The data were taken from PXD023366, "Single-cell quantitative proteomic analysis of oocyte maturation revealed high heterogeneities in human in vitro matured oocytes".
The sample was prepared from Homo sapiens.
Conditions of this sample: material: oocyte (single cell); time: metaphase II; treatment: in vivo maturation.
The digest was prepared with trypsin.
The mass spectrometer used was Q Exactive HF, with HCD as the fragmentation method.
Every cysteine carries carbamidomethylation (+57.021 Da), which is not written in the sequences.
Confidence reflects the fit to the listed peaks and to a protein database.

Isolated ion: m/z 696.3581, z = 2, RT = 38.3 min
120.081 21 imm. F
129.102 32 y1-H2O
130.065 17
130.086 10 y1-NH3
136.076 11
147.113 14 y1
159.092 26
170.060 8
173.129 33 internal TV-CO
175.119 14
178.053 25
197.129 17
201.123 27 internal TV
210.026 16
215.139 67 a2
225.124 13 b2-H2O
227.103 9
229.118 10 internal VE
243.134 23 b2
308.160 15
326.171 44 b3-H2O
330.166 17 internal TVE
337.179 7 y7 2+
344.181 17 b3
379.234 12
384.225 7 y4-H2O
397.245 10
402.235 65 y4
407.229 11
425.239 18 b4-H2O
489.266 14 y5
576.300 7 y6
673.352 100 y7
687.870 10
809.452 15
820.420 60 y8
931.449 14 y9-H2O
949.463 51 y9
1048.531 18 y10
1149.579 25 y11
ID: EITVEFPSSPGTK - near certain, 99%
Mods: none
Formula: C62H98N14O22
Matched intensity: 77%
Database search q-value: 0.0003
Protein: Zona pellucida sperm-binding protein 2 (ZP2, Q05996)
Species: Homo sapiens
Residues whose order the peaks leave open: E1-I2, P10-T12